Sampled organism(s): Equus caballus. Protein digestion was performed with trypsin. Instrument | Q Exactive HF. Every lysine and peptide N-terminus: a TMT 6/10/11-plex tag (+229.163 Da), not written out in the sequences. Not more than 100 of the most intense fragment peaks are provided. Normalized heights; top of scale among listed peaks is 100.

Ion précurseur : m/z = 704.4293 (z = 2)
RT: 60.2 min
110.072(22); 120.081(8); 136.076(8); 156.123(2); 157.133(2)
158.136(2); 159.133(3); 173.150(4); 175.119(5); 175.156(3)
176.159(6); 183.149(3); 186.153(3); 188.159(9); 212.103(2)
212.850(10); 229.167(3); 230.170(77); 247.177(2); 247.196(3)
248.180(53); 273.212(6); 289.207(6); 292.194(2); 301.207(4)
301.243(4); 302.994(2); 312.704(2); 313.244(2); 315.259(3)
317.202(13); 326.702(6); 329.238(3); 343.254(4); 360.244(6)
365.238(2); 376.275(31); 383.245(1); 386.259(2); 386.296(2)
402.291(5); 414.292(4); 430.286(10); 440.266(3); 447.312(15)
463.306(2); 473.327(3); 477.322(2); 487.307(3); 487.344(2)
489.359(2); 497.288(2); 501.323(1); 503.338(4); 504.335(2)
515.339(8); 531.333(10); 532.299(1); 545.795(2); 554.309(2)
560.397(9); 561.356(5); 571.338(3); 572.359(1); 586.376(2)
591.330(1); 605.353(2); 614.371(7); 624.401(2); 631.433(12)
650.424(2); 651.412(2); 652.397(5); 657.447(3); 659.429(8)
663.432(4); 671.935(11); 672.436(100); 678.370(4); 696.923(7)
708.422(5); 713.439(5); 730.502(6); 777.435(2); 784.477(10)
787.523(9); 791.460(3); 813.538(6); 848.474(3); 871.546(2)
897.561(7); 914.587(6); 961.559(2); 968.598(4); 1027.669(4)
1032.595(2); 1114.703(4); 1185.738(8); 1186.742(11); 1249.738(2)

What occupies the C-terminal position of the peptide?
K = lysine.

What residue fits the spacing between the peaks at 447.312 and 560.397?
Gap 113.085: leucine or isoleucine (L/I), residue mass 113.084.

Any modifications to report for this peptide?
Yes. Modification entry: oxidation on M4.

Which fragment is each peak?
y1 +K	376.275
y2 +A	447.312
y3 +L	560.397
y4 +A	631.433
y5 +V	730.502
b1 +S	317.202
b2 +L	430.286
b3 +T	531.333
b4 +M(ox)	678.370
b5 +V	777.435
b6 +A	848.474
b7 +L	961.559
b8 +A	1032.595
y6-CH4SO	813.538
y7-CH4SO	914.587
y8-CH4SO	1027.669
b4-CH4SO	614.371
b5-CH4SO	713.439
b6-CH4SO	784.477
b7-CH4SO	897.561
b8-CH4SO	968.598
a1	289.207
a2	402.291
a3	503.338
p-CH4SO++	672.436
intact tag	230.170

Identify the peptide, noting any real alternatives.
SLTM(ox)VALAK
Estimated confidence: 0.99
Could also be: none

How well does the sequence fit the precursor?
Theoretical m/z 704.4359; mass error -9.4 ppm.

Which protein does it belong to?
Serine beta-lactamase-like protein LACTB, mitochondrial (TPM1, A0A5F5PL31), residues 170 to 178.

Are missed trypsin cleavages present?
It has none.

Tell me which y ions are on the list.
y1, y2, y3, y4 and y5.